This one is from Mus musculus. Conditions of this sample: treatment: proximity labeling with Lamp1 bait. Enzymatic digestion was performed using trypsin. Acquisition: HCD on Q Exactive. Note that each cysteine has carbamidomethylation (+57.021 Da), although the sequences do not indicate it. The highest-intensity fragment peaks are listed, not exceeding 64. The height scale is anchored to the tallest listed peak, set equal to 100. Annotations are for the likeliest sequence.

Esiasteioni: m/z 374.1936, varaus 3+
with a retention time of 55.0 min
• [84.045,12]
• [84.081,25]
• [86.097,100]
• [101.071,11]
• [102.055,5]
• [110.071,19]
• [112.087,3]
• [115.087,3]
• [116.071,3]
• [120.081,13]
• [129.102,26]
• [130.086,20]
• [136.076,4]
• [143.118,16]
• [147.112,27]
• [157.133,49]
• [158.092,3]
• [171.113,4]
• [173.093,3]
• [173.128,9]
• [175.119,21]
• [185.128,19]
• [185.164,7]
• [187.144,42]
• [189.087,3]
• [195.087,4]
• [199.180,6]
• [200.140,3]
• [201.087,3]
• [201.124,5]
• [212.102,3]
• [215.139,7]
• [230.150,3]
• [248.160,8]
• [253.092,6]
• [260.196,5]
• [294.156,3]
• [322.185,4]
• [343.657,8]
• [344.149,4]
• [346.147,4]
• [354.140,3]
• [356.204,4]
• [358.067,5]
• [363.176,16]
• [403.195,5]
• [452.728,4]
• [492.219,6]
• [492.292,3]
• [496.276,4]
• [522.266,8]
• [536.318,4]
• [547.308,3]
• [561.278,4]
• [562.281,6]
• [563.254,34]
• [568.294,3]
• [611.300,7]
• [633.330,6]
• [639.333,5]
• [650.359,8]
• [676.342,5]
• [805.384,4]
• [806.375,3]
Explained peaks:
84.05  immonium Q-NH3
86.10  immonium L/I
101.07  immonium Q
110.07  immonium H
112.09  immonium R-NH3
120.08  immonium F
158.09  y1-NH3+
175.12  y1+
322.19  y5++
343.66  b6++
346.15  b3-NH3+
363.18  b3+
Potential peptides:
1) HQPDHAFLR (prob. 40%)